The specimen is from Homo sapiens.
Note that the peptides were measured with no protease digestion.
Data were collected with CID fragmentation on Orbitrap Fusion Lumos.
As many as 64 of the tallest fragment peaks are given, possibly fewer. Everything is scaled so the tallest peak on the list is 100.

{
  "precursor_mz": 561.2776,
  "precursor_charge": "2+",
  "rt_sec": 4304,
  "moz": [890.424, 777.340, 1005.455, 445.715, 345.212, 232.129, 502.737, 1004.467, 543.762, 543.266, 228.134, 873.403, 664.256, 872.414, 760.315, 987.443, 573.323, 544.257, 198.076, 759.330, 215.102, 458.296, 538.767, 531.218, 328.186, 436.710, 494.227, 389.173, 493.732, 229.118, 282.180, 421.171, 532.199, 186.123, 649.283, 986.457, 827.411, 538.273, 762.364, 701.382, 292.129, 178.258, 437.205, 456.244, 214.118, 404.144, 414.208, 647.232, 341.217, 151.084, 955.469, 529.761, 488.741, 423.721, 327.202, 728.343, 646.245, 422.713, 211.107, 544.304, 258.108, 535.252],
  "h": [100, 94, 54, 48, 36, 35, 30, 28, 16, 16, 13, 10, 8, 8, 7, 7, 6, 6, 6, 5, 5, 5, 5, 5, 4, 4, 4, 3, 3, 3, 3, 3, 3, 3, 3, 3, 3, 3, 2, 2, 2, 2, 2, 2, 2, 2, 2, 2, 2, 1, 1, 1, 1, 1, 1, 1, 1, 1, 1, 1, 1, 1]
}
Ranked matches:
- QEYQDLLNV: confident, 99%
Modified residues: none; Molecular formula: C49H76N12O18; Monoisotopic mass: 1120.5401 Da; Bond coverage: 7 of 8; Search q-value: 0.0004; Source protein: Glial fibrillary acidic protein (GFAP, P14136); Protein positions: 347-355
Fragment ions: 232.13 -> y2+; 345.21 -> y3+; 458.30 -> y4+; 573.32 -> y5+; 701.38 -> y6+; 258.11 -> b2+; 421.17 -> b3+; 664.26 -> b5+; 777.34 -> b6+; 890.42 -> b7+; 1004.47 -> b8+; 214.12 -> y2-H2O+; 215.10 -> y2-NH3+; 327.20 -> y3-H2O+; 328.19 -> y3-NH3+; 404.14 -> b3-NH3+; 531.22 -> b4-H2O+; 532.20 -> b4-NH3+; 646.25 -> b5-H2O+; 647.23 -> b5-NH3+; 759.33 -> b6-H2O+; 760.32 -> b6-NH3+; 872.41 -> b7-H2O+; 873.40 -> b7-NH3+; 986.46 -> b8-H2O+; 987.44 -> b8-NH3+; 228.13 -> int(LN); 229.12 -> int(DL); 292.13 -> int(YQ); 341.22 -> int(LLN); 456.24 -> int(DLLN)